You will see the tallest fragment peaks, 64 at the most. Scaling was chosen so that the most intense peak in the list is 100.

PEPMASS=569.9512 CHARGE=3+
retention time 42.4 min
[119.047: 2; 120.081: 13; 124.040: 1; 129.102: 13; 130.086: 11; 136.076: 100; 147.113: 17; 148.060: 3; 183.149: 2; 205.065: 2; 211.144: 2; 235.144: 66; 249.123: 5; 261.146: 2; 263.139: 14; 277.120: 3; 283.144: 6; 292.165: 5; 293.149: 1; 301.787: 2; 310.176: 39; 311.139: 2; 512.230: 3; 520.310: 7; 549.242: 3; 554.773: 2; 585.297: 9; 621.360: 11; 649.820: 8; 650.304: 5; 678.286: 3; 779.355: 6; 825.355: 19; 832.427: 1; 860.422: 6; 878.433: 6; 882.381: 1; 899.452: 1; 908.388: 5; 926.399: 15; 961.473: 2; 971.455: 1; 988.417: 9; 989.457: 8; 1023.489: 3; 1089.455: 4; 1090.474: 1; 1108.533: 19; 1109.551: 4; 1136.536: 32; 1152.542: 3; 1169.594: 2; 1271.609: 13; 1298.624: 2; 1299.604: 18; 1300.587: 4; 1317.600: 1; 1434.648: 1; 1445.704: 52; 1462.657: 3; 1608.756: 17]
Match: VYFEGGRYDTPIYK
Posterior probability: 99%
Not ruled out: n/a
Mass error: +0.8 ppm | Intensity explained: 66% | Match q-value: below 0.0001 | Protein: 5-oxoprolinase (SMACR_03136, A0A8S8ZXX1) | Protein positions: 703-716 | Taxon: Sordaria macrospora | Neutral mass: 1706.832 Da | Residues the ladder does not order: G5-R7, Y8-D9, P11-I12
Fragment matches:
y1: 147.113
y2: 310.176
y4: 520.310
y5: 621.360
y7: 899.452
y10: 1169.594
y10++: 585.297
y11: 1298.624
y11++: 649.820
y12: 1445.704
y13: 1608.756
b2: 263.139
y1-H2O: 129.102
y1-NH3: 130.086
y2-H2O: 292.165
y2-NH3: 293.149
a2: 235.144
int PI-CO: 183.149
int PI: 211.144
int FE-CO: 249.123
int FE: 277.120
int YF-CO: 283.144
int YF: 311.139
imm(F): 120.081
imm(Y): 136.076

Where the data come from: Sample from Sordaria macrospora. Sample conditions: strain: R19027 (wild type); genotype: wild type; genome: PRJNA391581; material: mycelium; time: 7 days; medium: BMM liquid medium; method: trypsin digestion, pH 8. Digestion of the proteins employed trypsin.